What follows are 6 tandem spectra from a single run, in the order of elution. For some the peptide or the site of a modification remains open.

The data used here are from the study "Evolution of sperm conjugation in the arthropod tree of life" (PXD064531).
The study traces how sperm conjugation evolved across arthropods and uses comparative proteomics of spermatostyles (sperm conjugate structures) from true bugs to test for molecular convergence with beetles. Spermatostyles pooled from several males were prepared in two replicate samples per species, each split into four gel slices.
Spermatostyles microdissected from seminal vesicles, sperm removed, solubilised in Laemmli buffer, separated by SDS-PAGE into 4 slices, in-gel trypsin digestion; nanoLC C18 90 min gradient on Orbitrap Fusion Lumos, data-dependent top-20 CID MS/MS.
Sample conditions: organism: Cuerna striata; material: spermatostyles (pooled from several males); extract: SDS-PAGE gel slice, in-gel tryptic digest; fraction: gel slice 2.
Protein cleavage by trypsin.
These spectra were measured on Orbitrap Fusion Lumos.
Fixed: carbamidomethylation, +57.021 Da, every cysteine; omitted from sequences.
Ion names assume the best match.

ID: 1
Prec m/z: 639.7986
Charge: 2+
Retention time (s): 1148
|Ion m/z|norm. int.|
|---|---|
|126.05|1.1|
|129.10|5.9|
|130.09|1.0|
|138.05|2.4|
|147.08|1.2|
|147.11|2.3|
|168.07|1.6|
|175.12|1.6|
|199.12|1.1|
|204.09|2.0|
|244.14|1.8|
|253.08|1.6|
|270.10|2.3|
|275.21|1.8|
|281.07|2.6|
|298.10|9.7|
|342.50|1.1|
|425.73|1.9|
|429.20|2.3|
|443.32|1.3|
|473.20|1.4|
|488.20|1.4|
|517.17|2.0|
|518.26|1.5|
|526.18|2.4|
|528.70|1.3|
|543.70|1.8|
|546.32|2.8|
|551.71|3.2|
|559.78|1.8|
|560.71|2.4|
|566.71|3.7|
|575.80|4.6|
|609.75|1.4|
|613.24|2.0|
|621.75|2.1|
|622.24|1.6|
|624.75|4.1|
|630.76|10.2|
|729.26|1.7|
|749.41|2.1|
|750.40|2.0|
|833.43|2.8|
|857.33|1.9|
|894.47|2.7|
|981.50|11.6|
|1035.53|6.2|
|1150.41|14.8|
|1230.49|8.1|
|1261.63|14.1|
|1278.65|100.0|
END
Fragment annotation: 147.11 = y1, 275.21 = y2, 894.47 = y7, 981.50 = y8, 559.78 = y9 2+, 298.10 = b2, 729.26 = b6, 857.33 = b7, 129.10 = y1-H2O, 130.09 = y1-NH3, 270.10 = a2
Plausible peptides:
#1 CHSSQEQFKK (90%)

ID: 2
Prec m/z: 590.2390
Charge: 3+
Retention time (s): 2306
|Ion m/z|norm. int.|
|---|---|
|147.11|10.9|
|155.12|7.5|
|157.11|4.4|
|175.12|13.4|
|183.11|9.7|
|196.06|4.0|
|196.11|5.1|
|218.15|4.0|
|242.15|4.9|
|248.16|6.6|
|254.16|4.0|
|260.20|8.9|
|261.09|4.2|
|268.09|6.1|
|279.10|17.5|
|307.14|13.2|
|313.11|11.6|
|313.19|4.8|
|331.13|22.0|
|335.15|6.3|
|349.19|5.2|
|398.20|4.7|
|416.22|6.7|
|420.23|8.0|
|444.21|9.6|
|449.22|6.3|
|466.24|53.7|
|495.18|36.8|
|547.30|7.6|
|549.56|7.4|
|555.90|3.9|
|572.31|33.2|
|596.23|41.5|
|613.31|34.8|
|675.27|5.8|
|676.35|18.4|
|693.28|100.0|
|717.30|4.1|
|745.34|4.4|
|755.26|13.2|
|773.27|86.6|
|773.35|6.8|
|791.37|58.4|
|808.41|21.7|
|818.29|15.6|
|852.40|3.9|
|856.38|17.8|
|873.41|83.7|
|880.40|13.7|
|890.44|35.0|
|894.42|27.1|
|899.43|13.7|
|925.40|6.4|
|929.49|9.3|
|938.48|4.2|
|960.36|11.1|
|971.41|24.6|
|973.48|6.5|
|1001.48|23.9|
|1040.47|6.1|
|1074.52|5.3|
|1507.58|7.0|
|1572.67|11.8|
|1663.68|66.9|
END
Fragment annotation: -
Plausible peptides: no peptide assigned

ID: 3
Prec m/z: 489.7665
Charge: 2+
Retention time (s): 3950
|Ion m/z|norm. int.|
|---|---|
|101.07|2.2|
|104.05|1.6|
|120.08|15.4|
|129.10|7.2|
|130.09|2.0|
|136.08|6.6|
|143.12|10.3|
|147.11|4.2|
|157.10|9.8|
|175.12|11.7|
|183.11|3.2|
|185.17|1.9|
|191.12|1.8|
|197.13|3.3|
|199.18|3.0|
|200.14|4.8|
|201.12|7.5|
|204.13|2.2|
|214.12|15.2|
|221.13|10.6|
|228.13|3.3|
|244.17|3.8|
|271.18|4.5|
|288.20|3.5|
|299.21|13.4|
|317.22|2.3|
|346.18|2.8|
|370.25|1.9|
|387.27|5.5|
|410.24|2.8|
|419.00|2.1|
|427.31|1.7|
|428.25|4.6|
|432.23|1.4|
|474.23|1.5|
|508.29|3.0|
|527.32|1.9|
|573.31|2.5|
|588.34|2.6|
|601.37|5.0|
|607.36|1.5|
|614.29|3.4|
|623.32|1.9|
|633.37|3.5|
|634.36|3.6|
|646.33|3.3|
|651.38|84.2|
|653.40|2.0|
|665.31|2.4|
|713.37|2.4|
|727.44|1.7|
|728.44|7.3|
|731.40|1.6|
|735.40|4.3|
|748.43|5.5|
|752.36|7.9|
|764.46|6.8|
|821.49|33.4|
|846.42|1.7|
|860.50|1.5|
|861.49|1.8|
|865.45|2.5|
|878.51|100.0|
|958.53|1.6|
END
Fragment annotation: 147.11 = y1, 244.17 = y2, 865.45 = y8, 201.12 = b2, 129.10 = y1-H2O, 130.09 = y1-NH3, 214.12 = y4-H2O 2+, 183.11 = b2-H2O, 120.08 = immonium F
Plausible peptides:
#1 ISSFVNSPK (50%)
#2 something unlisted (50%)
Further peaks fit a co-eluting peptide: VGGIYTVIR (2+, m/z 489.29): 157.10 = b2, 175.12 = y1, 288.20 = y2, 387.27 = y3, 651.38 = y5, 764.46 = y6, 821.49 = y7, 878.51 = y8

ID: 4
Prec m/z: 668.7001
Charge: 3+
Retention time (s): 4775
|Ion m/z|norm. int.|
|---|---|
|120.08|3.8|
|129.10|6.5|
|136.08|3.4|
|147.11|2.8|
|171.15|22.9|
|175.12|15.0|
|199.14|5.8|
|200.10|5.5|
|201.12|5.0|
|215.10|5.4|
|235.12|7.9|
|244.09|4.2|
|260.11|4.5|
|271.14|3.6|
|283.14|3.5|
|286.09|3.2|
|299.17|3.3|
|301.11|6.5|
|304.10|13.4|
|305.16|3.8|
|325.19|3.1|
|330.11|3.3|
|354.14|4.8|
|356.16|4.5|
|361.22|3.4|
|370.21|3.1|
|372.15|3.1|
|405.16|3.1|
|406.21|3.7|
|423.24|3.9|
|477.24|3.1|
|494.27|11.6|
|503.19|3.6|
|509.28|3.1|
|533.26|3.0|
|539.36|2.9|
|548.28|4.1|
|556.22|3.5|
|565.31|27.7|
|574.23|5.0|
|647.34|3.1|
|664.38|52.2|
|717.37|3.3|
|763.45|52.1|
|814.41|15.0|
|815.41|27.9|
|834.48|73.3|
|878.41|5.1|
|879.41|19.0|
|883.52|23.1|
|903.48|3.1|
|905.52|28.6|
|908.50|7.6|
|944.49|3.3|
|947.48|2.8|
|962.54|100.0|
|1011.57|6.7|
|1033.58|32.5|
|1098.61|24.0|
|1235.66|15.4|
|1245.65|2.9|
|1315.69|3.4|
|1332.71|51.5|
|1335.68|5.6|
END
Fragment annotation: -
Plausible peptides: no reliable match
Seems to contain ions of: GDMAGAAVVAATFR (2+, m/z 668.84): 175.12 = y1, 304.10 = b3, 423.24 = y3, 494.27 = y4, 503.19 = b6, 565.31 = y5, 574.23 = b7, 664.38 = y6, 763.45 = y7, 834.48 = y8, 905.52 = y9, 962.54 = y10, 1033.58 = y11

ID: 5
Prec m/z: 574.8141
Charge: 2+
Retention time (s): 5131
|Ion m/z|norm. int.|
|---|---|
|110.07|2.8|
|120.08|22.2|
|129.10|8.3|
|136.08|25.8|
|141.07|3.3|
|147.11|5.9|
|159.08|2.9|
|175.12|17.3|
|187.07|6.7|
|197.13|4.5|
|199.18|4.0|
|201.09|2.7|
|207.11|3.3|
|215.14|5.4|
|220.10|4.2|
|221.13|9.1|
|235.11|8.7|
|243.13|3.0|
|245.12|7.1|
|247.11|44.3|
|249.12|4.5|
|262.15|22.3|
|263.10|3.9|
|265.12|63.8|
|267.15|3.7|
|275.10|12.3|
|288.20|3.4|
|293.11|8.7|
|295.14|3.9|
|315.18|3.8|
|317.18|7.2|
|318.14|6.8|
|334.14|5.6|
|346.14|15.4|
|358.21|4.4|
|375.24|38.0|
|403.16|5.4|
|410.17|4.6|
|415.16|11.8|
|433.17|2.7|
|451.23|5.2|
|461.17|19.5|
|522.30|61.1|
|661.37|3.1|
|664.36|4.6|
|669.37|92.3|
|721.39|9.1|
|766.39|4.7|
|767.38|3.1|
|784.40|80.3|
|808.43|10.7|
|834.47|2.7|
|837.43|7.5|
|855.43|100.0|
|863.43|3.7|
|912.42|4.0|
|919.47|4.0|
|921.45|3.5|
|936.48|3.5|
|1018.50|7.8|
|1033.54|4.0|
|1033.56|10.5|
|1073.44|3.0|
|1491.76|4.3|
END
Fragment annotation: -
Plausible peptides: unidentified
Seems to contain ions of: EYADFFLSR (2+, m/z 574.27): 175.12 = y1, 262.15 = y2, 293.11 = b2, 375.24 = y3, 522.30 = y4, 669.37 = y5, 784.40 = y6, 855.43 = y7, 1018.50 = y8

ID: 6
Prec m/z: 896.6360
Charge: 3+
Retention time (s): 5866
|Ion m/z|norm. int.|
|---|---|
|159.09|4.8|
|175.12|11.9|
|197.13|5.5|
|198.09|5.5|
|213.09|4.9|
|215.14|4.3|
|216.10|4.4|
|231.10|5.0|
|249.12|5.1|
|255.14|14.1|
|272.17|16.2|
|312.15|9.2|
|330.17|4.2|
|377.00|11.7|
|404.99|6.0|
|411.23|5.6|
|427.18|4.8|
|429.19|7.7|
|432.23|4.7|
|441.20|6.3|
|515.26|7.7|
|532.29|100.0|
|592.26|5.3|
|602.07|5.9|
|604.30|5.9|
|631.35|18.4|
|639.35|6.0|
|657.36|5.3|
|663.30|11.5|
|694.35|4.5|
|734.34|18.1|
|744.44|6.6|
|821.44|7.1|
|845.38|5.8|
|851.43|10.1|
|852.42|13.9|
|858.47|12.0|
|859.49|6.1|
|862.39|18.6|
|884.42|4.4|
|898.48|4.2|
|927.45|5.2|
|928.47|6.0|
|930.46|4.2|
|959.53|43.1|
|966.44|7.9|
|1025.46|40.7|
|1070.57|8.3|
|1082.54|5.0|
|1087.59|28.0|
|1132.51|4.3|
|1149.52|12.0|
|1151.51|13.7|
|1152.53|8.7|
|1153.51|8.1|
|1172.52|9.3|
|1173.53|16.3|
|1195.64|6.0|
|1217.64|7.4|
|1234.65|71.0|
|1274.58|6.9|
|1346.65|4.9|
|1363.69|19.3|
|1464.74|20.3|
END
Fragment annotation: -
Plausible peptides: no confident match